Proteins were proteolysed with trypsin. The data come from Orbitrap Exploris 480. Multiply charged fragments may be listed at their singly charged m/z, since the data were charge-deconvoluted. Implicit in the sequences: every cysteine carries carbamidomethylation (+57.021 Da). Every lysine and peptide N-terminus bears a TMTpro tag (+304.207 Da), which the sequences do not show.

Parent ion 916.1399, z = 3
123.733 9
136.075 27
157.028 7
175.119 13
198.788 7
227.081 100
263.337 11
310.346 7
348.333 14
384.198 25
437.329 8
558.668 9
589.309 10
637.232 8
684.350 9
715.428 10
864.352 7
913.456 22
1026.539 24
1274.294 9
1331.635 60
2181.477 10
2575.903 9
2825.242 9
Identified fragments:
* 136.075 = immonium Y
* 175.119 = y1
* 589.309 = y4
* 684.350 = b3
* 913.456 = b5
* 1026.539 = b6
* 1331.635 = y11
Ranking: {"SEYTQLLYLPTNAPFDLWDR": "about even", "SEYTQLLYIPTNAPFDLWDR": "about even"}